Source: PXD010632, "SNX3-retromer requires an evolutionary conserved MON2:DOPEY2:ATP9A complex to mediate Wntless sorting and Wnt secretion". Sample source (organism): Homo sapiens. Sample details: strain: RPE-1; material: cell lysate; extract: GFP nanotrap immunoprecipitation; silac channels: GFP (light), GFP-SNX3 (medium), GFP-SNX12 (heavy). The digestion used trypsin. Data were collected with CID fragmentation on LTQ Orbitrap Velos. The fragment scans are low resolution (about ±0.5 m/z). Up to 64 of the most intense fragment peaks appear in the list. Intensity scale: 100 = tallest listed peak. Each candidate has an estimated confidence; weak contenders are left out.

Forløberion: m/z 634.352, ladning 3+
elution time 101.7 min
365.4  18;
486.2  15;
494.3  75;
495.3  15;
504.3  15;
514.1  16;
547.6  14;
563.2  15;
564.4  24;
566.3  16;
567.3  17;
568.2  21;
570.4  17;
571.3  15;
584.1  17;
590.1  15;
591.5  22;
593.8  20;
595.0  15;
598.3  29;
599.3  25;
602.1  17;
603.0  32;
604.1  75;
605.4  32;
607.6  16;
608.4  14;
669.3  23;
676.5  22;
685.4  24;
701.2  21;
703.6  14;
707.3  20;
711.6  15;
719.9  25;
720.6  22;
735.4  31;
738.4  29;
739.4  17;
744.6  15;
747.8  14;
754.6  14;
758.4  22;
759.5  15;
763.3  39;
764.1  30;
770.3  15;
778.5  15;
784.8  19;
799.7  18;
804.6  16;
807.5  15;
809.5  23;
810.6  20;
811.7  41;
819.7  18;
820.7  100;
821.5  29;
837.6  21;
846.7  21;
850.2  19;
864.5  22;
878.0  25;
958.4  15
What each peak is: 365.4 -> y3 | 494.3 -> y4 | 495.3 -> y4 isotope | 584.1 -> b10 2+ | 676.5 -> y11 2+ | 719.9 -> y12 2+ | 735.4 -> y6 | 763.3 -> y13 2+ | 804.6 -> b14 2+ | 820.7 -> y14 2+ | 864.5 -> y7
Likeliest peptide: FNNSSLK(+4)IEELQEALR(+6)
Estimated confidence: 99%
PTMs: a SILAC label on K7 and a heavy SILAC label on R16
Molecular formula: C76[13C]6H131[2H]4N23O28
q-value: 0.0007
Measured neutral mass: 1900.034 Da
Order taken from the database: F1-N2, L6-E9, L11-Q12, L15-R16